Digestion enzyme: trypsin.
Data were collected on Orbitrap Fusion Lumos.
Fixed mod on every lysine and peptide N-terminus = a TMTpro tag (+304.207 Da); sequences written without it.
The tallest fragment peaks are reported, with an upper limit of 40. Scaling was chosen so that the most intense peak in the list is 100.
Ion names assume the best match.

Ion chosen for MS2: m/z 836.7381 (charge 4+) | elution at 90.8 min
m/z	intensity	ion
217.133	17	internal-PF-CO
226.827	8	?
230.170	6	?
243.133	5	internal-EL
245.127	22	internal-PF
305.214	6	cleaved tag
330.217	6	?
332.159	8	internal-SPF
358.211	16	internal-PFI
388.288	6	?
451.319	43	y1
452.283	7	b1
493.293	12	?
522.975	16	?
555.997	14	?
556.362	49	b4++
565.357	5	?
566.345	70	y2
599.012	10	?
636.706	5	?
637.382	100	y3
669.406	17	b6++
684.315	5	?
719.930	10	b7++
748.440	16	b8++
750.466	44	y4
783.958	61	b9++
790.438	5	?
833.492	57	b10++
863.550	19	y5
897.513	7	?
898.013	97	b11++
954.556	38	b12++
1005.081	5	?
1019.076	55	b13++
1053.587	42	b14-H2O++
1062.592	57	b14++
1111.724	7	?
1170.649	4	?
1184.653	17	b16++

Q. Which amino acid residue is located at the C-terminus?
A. K, lysine.

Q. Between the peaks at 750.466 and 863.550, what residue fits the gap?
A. Gap: 113.084 | Match: leucine or isoleucine (L/I) | Residue mass: 113.084

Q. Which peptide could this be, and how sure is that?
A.
* FINKPETGAVELESPFILLADK, probability 99%